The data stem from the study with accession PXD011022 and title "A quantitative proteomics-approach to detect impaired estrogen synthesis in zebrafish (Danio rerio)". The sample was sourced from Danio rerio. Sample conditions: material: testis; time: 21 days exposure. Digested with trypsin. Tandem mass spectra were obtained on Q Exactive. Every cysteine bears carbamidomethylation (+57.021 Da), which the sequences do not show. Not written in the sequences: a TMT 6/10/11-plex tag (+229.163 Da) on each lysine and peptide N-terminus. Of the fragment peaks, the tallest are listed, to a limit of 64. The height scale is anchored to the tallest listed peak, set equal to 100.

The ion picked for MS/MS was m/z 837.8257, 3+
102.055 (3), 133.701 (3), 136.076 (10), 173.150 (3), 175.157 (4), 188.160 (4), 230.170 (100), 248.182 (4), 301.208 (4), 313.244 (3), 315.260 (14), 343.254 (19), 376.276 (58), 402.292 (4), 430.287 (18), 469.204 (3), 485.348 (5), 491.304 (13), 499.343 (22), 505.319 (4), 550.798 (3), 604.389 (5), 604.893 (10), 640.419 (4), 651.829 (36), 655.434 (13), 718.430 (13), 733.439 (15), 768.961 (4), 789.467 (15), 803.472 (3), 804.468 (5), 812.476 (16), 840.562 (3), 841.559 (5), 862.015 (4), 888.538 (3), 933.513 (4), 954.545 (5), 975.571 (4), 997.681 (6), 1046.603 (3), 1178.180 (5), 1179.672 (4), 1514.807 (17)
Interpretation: LSPLKPNAGEASVANLDK 0.99
Modifications: only the fixed ones
Error: -4.9 ppm
Matched intensity: 78%
Bonds covered: 13 of 17
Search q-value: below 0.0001
From protein: Succinate dehydrogenase [ubiquinone] flavoprotein subunit, mitochondrial (sdha, Q7ZVF3)
Position in protein: 478-495
Protein's organism: Danio rerio
Order not fixed by the main ion series: P3-L4, P6-N7, A8-E10
Labelled peaks:
  376.276 y1
  491.304 y2
  604.389 y3
  718.430 y4
  789.467 y5
  888.538 y6
  975.571 y7
  1046.603 y8
  1514.807 y13
  343.254 b1
  430.287 b2
  640.419 b4
  997.681 b5
  499.343 b5^2+
  604.893 b7^2+
  733.439 b10^2+
  768.961 b11^2+
  812.476 b12^2+
  862.015 b13^2+
  954.545 b15^2+
  803.472 b12-H2O^2+
  315.260 a1
  402.292 a2
  469.204 internal PNAGE
  655.434 internal SPLK
  102.055 imm(E)
  230.170 whole tag